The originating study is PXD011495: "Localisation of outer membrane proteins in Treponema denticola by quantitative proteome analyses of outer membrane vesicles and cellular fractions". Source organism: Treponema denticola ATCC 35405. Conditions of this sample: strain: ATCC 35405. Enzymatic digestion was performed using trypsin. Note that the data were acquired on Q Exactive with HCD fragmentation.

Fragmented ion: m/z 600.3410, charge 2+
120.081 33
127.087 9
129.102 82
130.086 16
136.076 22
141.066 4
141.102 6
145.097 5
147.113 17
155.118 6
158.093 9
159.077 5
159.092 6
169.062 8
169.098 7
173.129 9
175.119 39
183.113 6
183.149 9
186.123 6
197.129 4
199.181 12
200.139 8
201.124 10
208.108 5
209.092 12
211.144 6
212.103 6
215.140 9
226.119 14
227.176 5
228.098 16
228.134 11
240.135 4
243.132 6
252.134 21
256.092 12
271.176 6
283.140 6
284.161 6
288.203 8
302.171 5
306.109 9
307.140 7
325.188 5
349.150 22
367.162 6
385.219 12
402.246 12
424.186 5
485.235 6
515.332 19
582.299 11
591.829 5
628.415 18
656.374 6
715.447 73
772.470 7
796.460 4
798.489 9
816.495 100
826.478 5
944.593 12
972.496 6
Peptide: (+26)-DNKTSLINLR - 90%
Mods: an acetaldehyde adduct on the N-terminus
Calculated monoisotopic mass: 1198.6670 Da
Precursor mass error: +0.4 ppm
Share of listed intensity explained: 51%
Cleavages seen: 8 of 9
Organism: Treponema denticola
Labelled peaks:
120.081 33 ?
127.087 9 ?
129.102 82 ?
130.086 16 ?
136.076 22 ?
141.066 4 ?
141.102 6 ?
145.097 5 ?
147.113 17 ?
155.118 6 ?
158.093 9 y1-NH3
159.077 5 ?
159.092 6 ?
169.062 8 ?
169.098 7 ?
173.129 9 int. SL-CO
175.119 39 y1
183.113 6 int. SL-H2O
183.149 9 ?
186.123 6 ?
197.129 4 ?
199.181 12 int. LI-CO
200.139 8 int. IN-CO
201.124 10 int. SL
208.108 5 ?
209.092 12 ?
211.144 6 ?
212.103 6 ?
215.140 9 ?
226.119 14 ?
227.176 5 int. LI
228.098 16 a2
228.134 11 int. IN
240.135 4 ?
243.132 6 ?
252.134 21 ?
256.092 12 b2
271.176 6 y2-NH3
283.140 6 ?
284.161 6 int. TSL-H2O
288.203 8 y2
302.171 5 int. TSL
306.109 9 ?
307.140 7 ?
325.188 5 ?
349.150 22 ?
367.162 6 b3-NH3
385.219 12 y3-NH3
402.246 12 y3
424.186 5 ?
485.235 6 b4
515.332 19 y4
582.299 11 ?
591.829 5 precursor-NH3^2
628.415 18 y5
656.374 6 ?
715.447 73 y6
772.470 7 ?
796.460 4 ?
798.489 9 y7-H2O
816.495 100 y7
826.478 5 ?
944.593 12 y8
972.496 6 ?